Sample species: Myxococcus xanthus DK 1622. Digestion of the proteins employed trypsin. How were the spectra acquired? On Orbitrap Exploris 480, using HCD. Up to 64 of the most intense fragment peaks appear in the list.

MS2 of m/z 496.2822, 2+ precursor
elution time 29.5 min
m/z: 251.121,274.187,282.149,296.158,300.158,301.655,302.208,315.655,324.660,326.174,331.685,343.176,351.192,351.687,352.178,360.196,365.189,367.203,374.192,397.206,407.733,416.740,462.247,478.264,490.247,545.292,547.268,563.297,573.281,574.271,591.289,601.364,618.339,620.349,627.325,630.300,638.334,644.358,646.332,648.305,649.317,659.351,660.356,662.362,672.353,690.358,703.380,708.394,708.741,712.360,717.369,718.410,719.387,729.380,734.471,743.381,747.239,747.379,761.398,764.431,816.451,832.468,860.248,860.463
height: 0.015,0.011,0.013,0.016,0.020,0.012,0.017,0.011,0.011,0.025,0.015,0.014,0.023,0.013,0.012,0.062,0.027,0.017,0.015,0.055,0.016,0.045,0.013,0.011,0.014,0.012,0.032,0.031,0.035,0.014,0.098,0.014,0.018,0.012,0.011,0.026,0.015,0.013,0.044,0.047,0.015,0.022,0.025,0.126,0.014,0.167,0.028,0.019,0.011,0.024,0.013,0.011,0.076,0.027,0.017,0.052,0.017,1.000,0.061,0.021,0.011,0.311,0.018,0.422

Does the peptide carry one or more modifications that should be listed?
No reportable modification.

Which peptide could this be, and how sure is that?
#1 GREFTVGLL, probability 99%

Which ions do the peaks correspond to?
302.208 [y3], 343.176 [b3], 365.189 [b7-H2O++], 374.192 [b7++], 563.297 [a5], 573.281 [b5-H2O], 591.289 [b5], 662.362 [a6], 672.353 [b6-H2O], 690.358 [b6], 719.387 [a7], 747.379 [b7], 832.468 [a8], 860.463 [b8]

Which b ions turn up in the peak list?
b3, b5, b6, b7 and b8.

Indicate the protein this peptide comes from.
D-alanine-D-alanine ligase family protein (MXAN_4097, Q1D4Z8), residues 539 to 547.

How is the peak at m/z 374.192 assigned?
The signal at m/z 374.192 corresponds to b7++, namely the first 7 residues (GREFTVG), charge 2+.